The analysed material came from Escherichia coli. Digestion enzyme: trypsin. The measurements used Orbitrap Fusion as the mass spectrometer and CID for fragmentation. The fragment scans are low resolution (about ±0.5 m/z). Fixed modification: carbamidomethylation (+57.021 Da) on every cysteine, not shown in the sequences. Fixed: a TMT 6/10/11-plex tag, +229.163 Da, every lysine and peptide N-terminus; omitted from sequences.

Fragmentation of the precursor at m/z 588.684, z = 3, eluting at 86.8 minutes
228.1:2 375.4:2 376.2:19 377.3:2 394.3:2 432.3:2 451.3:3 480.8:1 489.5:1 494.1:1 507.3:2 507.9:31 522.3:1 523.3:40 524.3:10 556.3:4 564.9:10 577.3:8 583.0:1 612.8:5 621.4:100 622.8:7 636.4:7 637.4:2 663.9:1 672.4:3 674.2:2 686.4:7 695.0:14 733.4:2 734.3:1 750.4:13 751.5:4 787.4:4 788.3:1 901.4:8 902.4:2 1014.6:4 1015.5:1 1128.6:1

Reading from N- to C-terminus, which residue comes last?
The residue is lysine (K).

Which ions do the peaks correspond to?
{"y1 +K": 376.2, "y2 +F": 523.3, "y3 +L": 636.4, "y4 +N": 750.4, "b6": 787.4, "b7 +N": 901.4, "b7^2": 451.3, "b8 +I": 1014.6, "b8^2": 507.9, "b9 +N": 1128.6, "b9^2": 564.9, "b10^2 +L": 621.4, "b11^2 +F": 695.0, "y4-NH3": 733.4, "y1 isotope": 377.3, "y2 isotope": 524.3, "y3 isotope": 637.4, "y4-NH3 isotope": 734.3, "y4 isotope": 751.5, "b6 isotope": 788.3, "b7 isotope": 902.4, "b8 isotope": 1015.5}

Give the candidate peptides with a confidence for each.
1. GLCGGLNINLFK 0.99

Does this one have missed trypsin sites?
Count: 0.